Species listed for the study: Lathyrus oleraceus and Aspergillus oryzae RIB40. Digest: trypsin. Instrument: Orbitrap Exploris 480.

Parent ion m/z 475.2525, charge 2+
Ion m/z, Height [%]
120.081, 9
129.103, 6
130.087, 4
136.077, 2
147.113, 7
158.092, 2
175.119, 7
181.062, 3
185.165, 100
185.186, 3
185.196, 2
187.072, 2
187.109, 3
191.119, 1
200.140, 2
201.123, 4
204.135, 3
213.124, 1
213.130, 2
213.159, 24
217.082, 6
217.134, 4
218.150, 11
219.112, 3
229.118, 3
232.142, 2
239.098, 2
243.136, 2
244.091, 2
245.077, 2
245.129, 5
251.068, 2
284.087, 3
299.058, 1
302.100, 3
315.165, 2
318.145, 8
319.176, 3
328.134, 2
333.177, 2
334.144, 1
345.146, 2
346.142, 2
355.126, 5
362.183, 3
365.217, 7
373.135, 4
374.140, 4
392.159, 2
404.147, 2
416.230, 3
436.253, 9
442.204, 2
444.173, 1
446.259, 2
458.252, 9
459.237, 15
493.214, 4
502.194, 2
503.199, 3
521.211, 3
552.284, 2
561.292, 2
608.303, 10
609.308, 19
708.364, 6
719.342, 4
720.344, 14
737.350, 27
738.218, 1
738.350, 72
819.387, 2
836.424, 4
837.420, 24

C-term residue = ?
K, that is, lysine.

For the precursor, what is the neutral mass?
It is 948.490 Da, since (m/z − 1.00728) × 2 gives that value.

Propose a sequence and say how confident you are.
LVEGDAFAK
Estimated probability: 0.99

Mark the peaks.
147.113,y1
218.150,y2
365.217,y3
436.253,y4
608.303,y6
737.350,y7
836.424,y8
213.159,b2
129.103,y1-H2O
130.087,y1-NH3
200.140,y2-H2O
201.123,y2-NH3
719.342,y7-H2O
819.387,y8-NH3
185.165,a2
187.072,int(EG)
191.119,int(AF-CO)
219.112,int(AF)
229.118,int(VE)
244.091,int(GDA)
284.087,int(EGD-H2O)
302.100,int(EGD)
373.135,int(EGDA)
120.081,immonium F

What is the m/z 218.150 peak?
m/z 218.150 represents y2, namely the last 2 residues (AK), charge 1+.

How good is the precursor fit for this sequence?
The error is -1.3 ppm, given a calculated m/z of 475.2531.